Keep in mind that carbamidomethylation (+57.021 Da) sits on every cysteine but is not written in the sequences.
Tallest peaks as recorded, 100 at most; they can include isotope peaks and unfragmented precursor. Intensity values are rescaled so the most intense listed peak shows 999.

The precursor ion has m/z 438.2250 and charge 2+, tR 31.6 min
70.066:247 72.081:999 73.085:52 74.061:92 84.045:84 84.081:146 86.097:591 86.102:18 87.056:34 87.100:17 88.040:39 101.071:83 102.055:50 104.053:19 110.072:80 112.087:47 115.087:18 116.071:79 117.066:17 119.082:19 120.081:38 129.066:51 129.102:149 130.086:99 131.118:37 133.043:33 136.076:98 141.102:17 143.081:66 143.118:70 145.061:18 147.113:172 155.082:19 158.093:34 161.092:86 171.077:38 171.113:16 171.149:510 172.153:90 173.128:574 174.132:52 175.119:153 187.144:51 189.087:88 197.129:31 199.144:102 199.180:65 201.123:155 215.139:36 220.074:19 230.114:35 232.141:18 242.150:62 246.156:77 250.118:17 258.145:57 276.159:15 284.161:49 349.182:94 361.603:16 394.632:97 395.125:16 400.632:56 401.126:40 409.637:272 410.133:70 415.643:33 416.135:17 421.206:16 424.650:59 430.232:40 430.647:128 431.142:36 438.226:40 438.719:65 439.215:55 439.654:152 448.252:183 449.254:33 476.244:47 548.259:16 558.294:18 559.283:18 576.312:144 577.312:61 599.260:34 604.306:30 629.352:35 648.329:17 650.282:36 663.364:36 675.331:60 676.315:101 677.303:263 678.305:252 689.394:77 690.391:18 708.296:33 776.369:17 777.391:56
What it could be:
1. VVGNMEAR [probable]
Chemical formula: C35H62N12O12S; Monoisotopic mass: 874.4331 Da; Matched intensity: 29%; Bonds covered: 4 of 7; Source protein: E3 ubiquitin-protein ligase AMFR (Amfr, Q9R049); Residues: 318-325; Taxon: Mus musculus; Residues whose order the peaks leave open: G3-E6
Annotated peaks: 175.119 y1, 246.156 y2, 677.303 y6, 776.369 y7, 199.144 b2, 158.093 y1-17, 171.149 a2, 438.226 parent^2+, 72.081 imm V, 84.045 imm E-18, 87.056 imm N, 102.055 imm E, 104.053 imm M, 112.087 imm R-17, 73.085 imm V 13C, 172.153 a2 13C

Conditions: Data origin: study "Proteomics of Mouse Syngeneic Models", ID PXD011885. The sample is from Mus musculus. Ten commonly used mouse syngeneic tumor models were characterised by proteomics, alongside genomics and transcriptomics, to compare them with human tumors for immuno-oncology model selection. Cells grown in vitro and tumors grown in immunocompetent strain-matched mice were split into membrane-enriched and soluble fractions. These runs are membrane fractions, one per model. Sample details: strain: 4T1; tumor type: breast cancer; extract: membrane-enriched fraction. The proteins had been digested by trypsin. The measurements used Q Exactive as the mass spectrometer and HCD for fragmentation.